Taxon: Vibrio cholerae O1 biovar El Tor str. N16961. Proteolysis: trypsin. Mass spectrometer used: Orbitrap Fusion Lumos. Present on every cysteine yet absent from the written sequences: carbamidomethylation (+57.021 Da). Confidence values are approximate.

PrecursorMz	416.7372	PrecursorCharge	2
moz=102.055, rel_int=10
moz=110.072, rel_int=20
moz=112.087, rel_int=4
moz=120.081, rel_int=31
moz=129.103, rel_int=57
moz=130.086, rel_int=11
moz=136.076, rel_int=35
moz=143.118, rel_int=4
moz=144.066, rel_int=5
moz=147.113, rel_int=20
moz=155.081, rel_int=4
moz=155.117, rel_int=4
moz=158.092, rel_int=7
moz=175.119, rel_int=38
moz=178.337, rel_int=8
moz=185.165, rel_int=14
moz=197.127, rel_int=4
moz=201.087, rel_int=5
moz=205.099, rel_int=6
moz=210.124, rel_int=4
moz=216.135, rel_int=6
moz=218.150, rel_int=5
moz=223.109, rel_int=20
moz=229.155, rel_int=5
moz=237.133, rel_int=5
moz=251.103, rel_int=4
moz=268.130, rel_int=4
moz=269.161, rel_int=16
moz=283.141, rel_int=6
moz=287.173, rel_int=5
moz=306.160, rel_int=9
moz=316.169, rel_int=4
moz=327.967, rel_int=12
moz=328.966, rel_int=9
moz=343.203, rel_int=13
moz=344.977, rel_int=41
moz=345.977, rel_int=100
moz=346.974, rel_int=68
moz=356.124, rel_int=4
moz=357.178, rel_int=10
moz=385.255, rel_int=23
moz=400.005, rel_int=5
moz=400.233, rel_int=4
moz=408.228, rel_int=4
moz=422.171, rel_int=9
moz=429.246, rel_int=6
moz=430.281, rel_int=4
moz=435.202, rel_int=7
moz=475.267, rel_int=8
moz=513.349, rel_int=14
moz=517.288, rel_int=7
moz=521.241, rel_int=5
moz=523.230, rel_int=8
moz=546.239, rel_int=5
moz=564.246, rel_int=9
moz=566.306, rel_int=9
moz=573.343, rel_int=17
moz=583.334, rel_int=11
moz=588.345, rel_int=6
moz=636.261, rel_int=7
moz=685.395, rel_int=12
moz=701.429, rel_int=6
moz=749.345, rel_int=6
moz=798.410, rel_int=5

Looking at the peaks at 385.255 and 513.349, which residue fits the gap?
The observed gap, 128.094, agrees with the residue mass of lysine (K), 128.095.

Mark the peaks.
y1+ +R (175.12); y3+ +PL (385.26); y4+ +K (513.35); y6+ +GD (685.40); y6++ (343.20); b2+ +FG (205.10); y1-NH3+ (158.09); p-NH3++ (408.23); imm(R-NH3) (112.09); imm(F) (120.08)

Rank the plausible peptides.
- FGDKPLR	98%

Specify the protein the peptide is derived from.
Cell division protein ZipA (zipA, Q9KTD2), residues 35 to 41.